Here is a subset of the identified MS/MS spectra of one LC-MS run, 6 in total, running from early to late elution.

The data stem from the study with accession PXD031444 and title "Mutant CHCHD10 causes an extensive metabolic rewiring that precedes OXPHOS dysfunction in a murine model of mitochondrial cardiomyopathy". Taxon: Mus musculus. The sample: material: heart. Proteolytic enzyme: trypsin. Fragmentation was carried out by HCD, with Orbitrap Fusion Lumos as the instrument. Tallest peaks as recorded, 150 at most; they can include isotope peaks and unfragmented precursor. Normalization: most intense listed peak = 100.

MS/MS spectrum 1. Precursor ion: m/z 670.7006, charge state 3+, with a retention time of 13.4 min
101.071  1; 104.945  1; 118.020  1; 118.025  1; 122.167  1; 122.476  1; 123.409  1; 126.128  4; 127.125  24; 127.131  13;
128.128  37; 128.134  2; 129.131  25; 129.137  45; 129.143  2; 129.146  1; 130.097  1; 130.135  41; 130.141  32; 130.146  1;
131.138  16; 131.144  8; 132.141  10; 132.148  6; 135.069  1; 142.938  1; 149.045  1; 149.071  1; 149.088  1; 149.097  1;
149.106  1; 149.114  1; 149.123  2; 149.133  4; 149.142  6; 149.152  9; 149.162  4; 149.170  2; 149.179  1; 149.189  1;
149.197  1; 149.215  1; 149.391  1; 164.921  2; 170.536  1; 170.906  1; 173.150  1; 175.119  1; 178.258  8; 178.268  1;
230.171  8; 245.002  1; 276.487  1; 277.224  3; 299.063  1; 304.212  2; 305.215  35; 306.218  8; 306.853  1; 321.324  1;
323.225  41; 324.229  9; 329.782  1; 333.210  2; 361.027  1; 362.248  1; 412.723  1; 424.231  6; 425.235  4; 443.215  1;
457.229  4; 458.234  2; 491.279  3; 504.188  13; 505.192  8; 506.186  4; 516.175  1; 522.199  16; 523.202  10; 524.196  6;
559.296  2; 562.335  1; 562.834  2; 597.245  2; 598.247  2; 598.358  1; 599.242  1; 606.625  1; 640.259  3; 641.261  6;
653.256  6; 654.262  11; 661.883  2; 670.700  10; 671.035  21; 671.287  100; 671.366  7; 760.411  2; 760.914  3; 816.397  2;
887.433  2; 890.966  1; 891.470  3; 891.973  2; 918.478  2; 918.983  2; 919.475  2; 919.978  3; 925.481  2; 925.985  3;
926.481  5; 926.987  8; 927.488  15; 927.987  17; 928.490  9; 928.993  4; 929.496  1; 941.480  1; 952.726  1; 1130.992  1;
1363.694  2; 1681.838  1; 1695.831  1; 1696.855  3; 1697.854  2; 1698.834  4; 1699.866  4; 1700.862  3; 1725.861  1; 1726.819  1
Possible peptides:
- [TMTpro]-ADAEK[TMTpro]AQEQQQR, probability 90%
Identified fragments:
immonium Q	101.071
tag reporter	126.128
tag reporter	127.125
tag reporter	127.131
tag reporter	128.128
tag reporter	128.134
tag reporter	129.131
tag reporter	129.137
tag reporter	129.143
tag reporter	129.146
tag reporter	130.135
tag reporter	130.141
tag reporter	130.146
tag reporter	131.138
tag reporter	131.144
tag reporter	132.141
tag reporter	132.148
y1	175.119
intact tag	305.215
intact tag isotope	306.218
b2	491.279
y4	559.296
b5(2+)	562.335
b5(2+) isotope	562.834
b7(2+)	661.883
precursor(3+)	670.700
precursor(3+) isotope	671.035
precursor(3+) 2nd isotope	671.366
y10(2+)	760.411
y10(2+) isotope	760.914
y6	816.397
y7	887.433

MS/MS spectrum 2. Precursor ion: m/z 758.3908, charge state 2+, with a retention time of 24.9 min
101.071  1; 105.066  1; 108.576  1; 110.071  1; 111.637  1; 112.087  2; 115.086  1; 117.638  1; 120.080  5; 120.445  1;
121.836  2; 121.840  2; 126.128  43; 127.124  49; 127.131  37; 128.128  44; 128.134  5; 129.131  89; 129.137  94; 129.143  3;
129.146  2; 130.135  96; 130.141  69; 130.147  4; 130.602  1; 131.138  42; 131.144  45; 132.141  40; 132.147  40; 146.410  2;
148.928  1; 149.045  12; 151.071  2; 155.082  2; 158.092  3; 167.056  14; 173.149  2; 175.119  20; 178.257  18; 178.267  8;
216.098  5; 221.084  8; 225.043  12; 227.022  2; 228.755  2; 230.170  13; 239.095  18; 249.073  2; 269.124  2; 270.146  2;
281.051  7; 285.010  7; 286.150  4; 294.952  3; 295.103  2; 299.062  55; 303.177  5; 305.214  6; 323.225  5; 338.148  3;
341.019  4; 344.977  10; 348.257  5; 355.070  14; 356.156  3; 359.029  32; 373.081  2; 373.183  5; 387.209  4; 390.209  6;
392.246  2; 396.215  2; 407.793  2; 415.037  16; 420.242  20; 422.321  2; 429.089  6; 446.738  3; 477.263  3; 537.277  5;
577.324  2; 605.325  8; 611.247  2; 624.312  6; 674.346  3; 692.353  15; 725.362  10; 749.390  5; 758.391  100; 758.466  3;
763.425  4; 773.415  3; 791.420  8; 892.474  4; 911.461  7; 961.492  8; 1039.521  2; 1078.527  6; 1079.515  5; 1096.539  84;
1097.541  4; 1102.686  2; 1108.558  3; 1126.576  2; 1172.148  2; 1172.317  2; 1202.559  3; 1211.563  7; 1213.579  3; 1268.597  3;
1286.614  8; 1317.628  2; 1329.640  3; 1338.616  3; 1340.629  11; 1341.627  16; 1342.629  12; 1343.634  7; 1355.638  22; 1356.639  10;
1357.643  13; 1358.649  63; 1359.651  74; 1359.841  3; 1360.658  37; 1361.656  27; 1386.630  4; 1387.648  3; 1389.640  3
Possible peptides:
- [TMTpro]-DGQSVTSFSQR, probability 99%
Identified fragments:
immonium Q	101.071
immonium R-NH3	112.087
immonium F	120.080
tag reporter	126.128
tag reporter	127.124
tag reporter	127.131
tag reporter	128.128
tag reporter	128.134
tag reporter	129.131
tag reporter	129.137
tag reporter	129.143
tag reporter	129.146
tag reporter	130.135
tag reporter	130.141
tag reporter	130.147
tag reporter	131.138
tag reporter	131.144
tag reporter	132.141
tag reporter	132.147
y1-NH3	158.092
y1	175.119
y2-NH3	286.150
y2	303.177
intact tag	305.214
y3-NH3	373.183
y3	390.209
a1	392.246
b1	420.242
b2	477.263
y4	537.277
a3	577.324
b3	605.325
y5	624.312
b4-H2O	674.346
b4	692.353
y6	725.362
precursor-H2O(2+)	749.390
precursor(2+)	758.391
a5	763.425
b5-H2O	773.415
b5	791.420
b6	892.474
y8	911.461
b7-H2O	961.492
y9	1039.521
y10-H2O	1078.527
y10-NH3	1079.515
y10	1096.539
y10 isotope	1097.541
b8-H2O	1108.558
b8	1126.576

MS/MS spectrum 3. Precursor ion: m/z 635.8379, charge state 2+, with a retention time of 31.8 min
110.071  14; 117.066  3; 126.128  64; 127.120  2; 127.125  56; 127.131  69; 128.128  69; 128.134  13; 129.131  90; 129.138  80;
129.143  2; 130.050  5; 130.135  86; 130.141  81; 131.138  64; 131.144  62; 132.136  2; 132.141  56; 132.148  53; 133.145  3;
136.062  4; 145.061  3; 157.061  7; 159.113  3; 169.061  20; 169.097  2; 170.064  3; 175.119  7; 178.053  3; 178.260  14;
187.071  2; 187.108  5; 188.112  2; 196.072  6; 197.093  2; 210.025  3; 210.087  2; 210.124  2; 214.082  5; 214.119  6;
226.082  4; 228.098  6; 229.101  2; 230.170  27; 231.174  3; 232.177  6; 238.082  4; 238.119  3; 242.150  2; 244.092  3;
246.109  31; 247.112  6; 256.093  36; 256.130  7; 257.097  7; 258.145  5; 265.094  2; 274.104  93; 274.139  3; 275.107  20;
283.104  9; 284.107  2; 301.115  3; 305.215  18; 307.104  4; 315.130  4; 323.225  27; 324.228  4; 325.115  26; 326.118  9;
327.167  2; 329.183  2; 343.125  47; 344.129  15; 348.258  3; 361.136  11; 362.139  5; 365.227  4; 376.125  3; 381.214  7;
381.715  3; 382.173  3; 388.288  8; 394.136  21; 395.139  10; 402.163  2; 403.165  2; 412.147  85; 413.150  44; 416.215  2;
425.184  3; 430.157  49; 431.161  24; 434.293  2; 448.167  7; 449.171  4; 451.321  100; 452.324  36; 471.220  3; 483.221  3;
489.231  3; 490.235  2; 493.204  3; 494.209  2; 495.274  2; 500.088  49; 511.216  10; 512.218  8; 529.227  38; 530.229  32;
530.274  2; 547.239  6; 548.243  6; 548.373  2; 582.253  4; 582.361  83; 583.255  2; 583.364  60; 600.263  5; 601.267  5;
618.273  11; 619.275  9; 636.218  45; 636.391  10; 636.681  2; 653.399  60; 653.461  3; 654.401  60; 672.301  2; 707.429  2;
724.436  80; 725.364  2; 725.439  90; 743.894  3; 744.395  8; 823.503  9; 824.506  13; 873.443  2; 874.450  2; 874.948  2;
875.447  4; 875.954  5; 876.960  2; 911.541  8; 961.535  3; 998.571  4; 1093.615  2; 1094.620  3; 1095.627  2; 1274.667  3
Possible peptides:
- [Acetyl]-SGSSSVAAMK[TMTpro], probability 99%
Identified fragments:
int(GS-CO)	117.066
tag reporter	126.128
tag reporter	127.120
tag reporter	127.125
tag reporter	127.131
tag reporter	128.128
tag reporter	128.134
tag reporter	129.131
tag reporter	129.138
tag reporter	129.143
tag reporter	130.135
tag reporter	130.141
tag reporter	131.138
tag reporter	131.144
tag reporter	132.136
tag reporter	132.141
tag reporter	132.148
tag reporter	133.145
int(GS)	145.061
int(SV-CO)	159.113
b2-H2O	169.061
int(SV-H2O)	169.097
b2-H2O isotope	170.064
b2	187.071
int(SV)	187.108
int(VAA)	242.150
a3	246.109
a3 isotope	247.112
b3-H2O	256.093
int(SSV-H2O)	256.130
b3-H2O isotope	257.097
int(SVA)	258.145
b3	274.104
int(SSV)	274.139
b3 isotope	275.107
intact tag	305.215
int(SVAA)	329.183
b4-H2O	343.125
b4-H2O isotope	344.129
b4	361.136
b4 isotope	362.139
b5-H2O	430.157
b5-H2O isotope	431.161
y1-NH3	434.293
b5	448.167
b5 isotope	449.171
y1	451.321
y1 isotope	452.324
b6-H2O	529.227
b6	547.239
y2	582.361
y2 isotope	583.364
b7-H2O	600.263
b7	618.273
y3	653.399
y4	724.436
y5	823.503

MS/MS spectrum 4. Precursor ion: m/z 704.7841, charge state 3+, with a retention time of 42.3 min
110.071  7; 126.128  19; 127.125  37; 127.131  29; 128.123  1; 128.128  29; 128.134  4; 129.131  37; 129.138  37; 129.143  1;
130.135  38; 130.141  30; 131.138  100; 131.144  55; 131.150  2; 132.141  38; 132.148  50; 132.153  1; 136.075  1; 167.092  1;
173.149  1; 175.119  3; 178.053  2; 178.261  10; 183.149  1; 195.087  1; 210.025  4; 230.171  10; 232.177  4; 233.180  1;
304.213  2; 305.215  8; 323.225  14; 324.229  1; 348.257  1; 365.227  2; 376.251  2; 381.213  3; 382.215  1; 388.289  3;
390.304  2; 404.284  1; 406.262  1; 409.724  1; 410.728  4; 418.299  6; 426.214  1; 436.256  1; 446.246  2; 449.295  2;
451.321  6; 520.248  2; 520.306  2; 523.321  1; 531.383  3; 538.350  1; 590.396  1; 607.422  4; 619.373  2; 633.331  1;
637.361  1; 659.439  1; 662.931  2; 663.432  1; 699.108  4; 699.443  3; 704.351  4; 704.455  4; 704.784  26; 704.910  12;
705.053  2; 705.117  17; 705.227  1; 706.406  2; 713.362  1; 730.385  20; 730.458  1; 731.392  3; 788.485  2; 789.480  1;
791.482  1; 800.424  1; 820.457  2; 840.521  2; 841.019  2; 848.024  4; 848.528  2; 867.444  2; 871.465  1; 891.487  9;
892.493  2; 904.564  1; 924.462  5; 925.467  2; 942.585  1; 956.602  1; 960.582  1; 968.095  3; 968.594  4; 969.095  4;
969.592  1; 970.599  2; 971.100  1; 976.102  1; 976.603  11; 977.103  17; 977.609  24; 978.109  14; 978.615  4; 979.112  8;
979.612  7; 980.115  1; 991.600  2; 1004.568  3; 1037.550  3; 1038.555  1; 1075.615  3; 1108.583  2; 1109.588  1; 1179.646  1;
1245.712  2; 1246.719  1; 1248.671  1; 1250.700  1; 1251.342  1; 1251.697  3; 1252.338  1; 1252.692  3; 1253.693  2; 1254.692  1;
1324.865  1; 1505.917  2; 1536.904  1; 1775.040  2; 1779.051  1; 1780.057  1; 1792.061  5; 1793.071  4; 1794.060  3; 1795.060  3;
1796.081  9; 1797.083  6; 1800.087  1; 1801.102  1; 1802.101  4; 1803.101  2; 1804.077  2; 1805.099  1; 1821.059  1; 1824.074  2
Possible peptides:
- [TMTpro]-LIQEGK[TMTpro]LDRK[TMTpro], probability 90%
Identified fragments:
tag reporter	126.128
tag reporter	127.125
tag reporter	127.131
tag reporter	128.123
tag reporter	128.128
tag reporter	128.134
tag reporter	129.131
tag reporter	129.138
tag reporter	129.143
tag reporter	130.135
tag reporter	130.141
tag reporter	131.138
tag reporter	131.144
tag reporter	131.150
tag reporter	132.141
tag reporter	132.148
tag reporter	132.153
y2(2+)	304.213
intact tag	305.215
a1	390.304
b1	418.299
y1	451.321
b2	531.383
y2-NH3	590.396
y2	607.422
b3	659.439
y6(2+)	662.931
y6(2+) isotope	663.432
precursor-NH3(3+)	699.108
precursor-NH3(3+) isotope	699.443
precursor(3+)	704.784
precursor(3+) isotope	705.117
b4	788.485
y8(2+)	791.482
y9(2+)	848.024
y9(2+) isotope	848.528
y6	1324.865
b8	1505.917

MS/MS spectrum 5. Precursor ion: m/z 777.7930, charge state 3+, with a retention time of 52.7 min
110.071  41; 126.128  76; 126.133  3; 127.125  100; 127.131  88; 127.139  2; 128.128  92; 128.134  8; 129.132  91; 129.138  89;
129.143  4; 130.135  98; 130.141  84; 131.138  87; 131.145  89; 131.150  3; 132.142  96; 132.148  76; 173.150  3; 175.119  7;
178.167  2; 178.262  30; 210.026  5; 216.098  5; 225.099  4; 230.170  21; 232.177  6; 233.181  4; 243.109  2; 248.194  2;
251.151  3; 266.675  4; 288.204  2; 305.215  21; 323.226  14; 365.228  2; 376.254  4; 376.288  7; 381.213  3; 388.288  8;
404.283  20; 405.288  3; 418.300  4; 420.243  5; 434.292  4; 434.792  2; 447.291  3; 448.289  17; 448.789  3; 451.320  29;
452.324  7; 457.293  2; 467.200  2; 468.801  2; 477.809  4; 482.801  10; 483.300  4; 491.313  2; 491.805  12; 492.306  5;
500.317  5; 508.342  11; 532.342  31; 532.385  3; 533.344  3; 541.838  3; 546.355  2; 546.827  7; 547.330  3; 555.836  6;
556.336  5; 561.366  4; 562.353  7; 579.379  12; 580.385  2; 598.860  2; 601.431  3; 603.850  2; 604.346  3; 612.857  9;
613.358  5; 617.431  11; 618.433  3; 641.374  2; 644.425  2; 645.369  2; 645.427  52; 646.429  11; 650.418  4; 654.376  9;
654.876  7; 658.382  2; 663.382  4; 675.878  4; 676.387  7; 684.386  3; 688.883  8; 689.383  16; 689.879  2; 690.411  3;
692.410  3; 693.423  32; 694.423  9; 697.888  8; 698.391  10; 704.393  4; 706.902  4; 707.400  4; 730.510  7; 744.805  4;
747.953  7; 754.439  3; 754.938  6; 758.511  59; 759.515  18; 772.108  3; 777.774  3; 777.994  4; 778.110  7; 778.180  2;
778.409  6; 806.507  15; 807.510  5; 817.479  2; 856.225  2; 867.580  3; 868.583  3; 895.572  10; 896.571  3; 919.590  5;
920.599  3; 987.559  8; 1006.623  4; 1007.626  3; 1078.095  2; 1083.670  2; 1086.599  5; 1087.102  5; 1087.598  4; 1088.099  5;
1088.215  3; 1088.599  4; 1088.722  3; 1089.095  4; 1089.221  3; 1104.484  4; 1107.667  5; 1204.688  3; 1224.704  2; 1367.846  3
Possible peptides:
- [TMTpro]-VQLLHSQNTSLINQK[TMTpro], probability 99%
Identified fragments:
immonium H	110.071
tag reporter	126.128
tag reporter	126.133
tag reporter	127.125
tag reporter	127.131
tag reporter	127.139
tag reporter	128.128
tag reporter	128.134
tag reporter	129.132
tag reporter	129.138
tag reporter	129.143
tag reporter	130.135
tag reporter	130.141
tag reporter	131.138
tag reporter	131.145
tag reporter	131.150
tag reporter	132.142
tag reporter	132.148
int(SQ)	216.098
int(HS)	225.099
int(QN)	243.109
int(LH)	251.151
intact tag	305.215
a1	376.288
b1	404.283
b1 isotope	405.288
y1-NH3	434.292
b5(2+)	448.289
b5(2+) isotope	448.789
y1	451.320
y1 isotope	452.324
int(HSQN)	467.200
b6-H2O(2+)	482.801
b6-H2O(2+) isotope	483.300
b6(2+)	491.805
b6(2+) isotope	492.306
b2	532.342
b2 isotope	533.344
b7-H2O(2+)	546.827
b7-H2O(2+) isotope	547.330
b7(2+)	555.836
b7(2+) isotope	556.336
y2-H2O	561.366
y2-NH3	562.353
y2	579.379
y2 isotope	580.385
b8-H2O(2+)	603.850
b8-NH3(2+)	604.346
b8(2+)	612.857
b8(2+) isotope	613.358
a3	617.431
a3 isotope	618.433
b3	645.427
b3 isotope	646.429
b9-H2O(2+)	654.376
b9-H2O(2+) isotope	654.876
b9(2+)	663.382
y3	693.423
y3 isotope	694.423
b10-H2O(2+)	697.888
b10-H2O(2+) isotope	698.391
b10(2+)	706.902
b10(2+) isotope	707.400
b11-H2O(2+)	754.439
b4	758.511
b4 isotope	759.515
y4	806.507
y4 isotope	807.510
a5	867.580
a5 isotope	868.583
b5	895.572
b5 isotope	896.571
y5	919.590
y5 isotope	920.599
y6	1006.623
y6 isotope	1007.626
y7	1107.667
y8-NH3	1204.688
b8	1224.704

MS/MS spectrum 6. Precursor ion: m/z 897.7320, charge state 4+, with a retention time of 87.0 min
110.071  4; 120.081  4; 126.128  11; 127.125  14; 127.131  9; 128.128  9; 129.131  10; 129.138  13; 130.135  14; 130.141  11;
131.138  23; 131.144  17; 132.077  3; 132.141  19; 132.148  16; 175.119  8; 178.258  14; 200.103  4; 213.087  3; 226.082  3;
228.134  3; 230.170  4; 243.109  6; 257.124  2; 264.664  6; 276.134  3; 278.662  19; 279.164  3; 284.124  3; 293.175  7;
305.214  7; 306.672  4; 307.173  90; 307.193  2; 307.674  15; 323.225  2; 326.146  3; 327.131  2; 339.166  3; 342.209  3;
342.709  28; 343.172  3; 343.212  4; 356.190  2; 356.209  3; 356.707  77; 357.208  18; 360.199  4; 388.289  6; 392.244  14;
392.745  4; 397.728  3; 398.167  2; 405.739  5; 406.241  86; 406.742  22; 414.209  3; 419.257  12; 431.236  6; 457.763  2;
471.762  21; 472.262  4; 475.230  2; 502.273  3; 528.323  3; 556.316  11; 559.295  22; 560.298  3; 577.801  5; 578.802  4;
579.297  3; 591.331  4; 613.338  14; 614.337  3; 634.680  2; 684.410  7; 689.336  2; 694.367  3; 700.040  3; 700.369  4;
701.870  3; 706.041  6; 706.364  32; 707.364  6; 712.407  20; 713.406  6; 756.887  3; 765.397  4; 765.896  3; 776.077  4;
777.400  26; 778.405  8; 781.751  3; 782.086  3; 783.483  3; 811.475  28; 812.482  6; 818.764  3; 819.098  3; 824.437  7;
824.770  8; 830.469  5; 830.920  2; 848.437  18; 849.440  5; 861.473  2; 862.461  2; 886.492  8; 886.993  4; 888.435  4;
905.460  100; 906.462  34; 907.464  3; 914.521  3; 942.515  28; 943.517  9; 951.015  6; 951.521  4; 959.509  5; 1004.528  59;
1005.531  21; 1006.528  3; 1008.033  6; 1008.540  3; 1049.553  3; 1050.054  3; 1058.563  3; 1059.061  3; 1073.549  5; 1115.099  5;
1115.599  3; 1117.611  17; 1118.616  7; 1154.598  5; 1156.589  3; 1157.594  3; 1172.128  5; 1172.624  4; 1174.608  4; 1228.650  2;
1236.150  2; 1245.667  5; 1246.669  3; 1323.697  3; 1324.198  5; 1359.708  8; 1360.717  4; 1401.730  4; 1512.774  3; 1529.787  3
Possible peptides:
- [TMTpro]-NHGVVMPDANK[TMTpro]ENTLNQLVGAAFGAAGQR, probability 99%
Identified fragments:
immonium H	110.071
immonium F	120.081
tag reporter	126.128
tag reporter	127.125
tag reporter	127.131
tag reporter	128.128
tag reporter	129.131
tag reporter	129.138
tag reporter	130.135
tag reporter	130.141
tag reporter	131.138
tag reporter	131.144
tag reporter	132.141
tag reporter	132.148
y1	175.119
int(GAA)	200.103
int(PD)	213.087
int(LN)	228.134
int(NQ)	243.109
int(AGQ)	257.124
int(AFG)	276.134
b2(2+)	278.662
b2(2+) isotope	279.164
int(PDA)	284.124
intact tag	305.214
b3(2+)	307.173
b3(2+) isotope	307.674
y3-NH3	343.172
int(LNQ)	356.190
b4(2+)	356.707
b4(2+) isotope	357.208
y3	360.199
b5-NH3(2+)	397.728
int(PDAN)	398.167
b5(2+)	406.241
b5(2+) isotope	406.742
y4-NH3	414.209
b1	419.257
y4	431.236
b6(2+)	471.762
b6(2+) isotope	472.262
y5	502.273
a2	528.323
b2	556.316
y6	559.295
y6 isotope	560.298
b8(2+)	577.801
b11(3+)	591.331
b3	613.338
b3 isotope	614.337
a4	684.410
y7-NH3	689.336
b14(3+)	706.041
y7	706.364
y7 isotope	707.364
b4	712.407
b4 isotope	713.406
y8	777.400
y8 isotope	778.405
b16(3+)	781.751
b16(3+) isotope	782.086
a5	783.483
b5	811.475
b5 isotope	812.482
b17(3+)	824.437
b17(3+) isotope	824.770
int(PDANK[TMTpro])	830.469
y9	848.437
y9 isotope	849.440
b11(2+)	886.492
b11(2+) isotope	886.993
y10-NH3	888.435
y10	905.460
y10 isotope	906.462
y10 2nd isotope	907.464
a6	914.521
b6	942.515
b6 isotope	943.517
b12(2+)	951.015
b12(2+) isotope	951.521
y25(3+)	959.509
y11	1004.528
y11 isotope	1005.531
y11 2nd isotope	1006.528
b13(2+)	1008.033
b13(2+) isotope	1008.540
b14-H2O(2+)	1049.553
b14-H2O(2+) isotope	1050.054
b14(2+)	1058.563
b14(2+) isotope	1059.061
b15(2+)	1115.099
b15(2+) isotope	1115.599
y12	1117.611
y12 isotope	1118.616
b8	1154.598
b16(2+)	1172.128
b16(2+) isotope	1172.624
y13-NH3	1228.650
b17(2+)	1236.150
y13	1245.667
y13 isotope	1246.669
y23(2+)	1323.697
y23(2+) isotope	1324.198
y14	1359.708
y14 isotope	1360.717